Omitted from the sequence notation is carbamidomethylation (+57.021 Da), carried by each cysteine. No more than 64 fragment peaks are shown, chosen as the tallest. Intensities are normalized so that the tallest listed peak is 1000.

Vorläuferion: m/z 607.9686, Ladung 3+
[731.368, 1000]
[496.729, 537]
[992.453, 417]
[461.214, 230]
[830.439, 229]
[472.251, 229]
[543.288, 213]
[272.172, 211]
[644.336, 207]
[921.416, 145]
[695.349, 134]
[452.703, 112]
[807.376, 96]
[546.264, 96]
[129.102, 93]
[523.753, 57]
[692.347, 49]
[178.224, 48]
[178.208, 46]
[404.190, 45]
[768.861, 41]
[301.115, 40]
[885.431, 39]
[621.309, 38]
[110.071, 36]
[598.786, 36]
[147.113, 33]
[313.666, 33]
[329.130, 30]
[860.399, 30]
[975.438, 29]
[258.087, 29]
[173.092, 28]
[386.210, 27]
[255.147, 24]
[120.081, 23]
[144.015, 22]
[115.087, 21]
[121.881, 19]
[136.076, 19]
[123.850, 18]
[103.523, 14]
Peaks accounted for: 272.172: y2 +PR, 472.251: y4 +AE, 543.288: y5 +A, 644.336: y6 +T, 731.368: y7 +S, 830.439: y8 +V, 621.309: b6, 692.347: b7 +A, 807.376: b8 +D, 404.190: b8++, 921.416: b9 +N, 461.214: b9++, 992.453: b10 +A, 496.729: b10++, 546.264: b11++ +V, 255.147: y2-NH3, 313.666: y6-H2O++, 452.703: b9-NH3++, 173.092: internal TA, 301.115: internal ADN, 110.071: H immonium
What it could be:
1. AHNQVAADNAVSTAAEPR (confidence 0.99)
Modifications: none
Molecular formula: C74H120N26O28
Monoisotopic mass: 1820.8765 Da
Share of listed intensity explained: 83%
Bond coverage: 10 of 17
Cleavage: one end was not made by the enzyme
Order not shown by the fragments: A1-A6, A15-E16, P17-R18

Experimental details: Experimental condition: run type: standard; material: synthetic tryptic peptide pool. Data were collected with HCD fragmentation on Orbitrap Fusion ETD. The sample consists of synthetic peptides.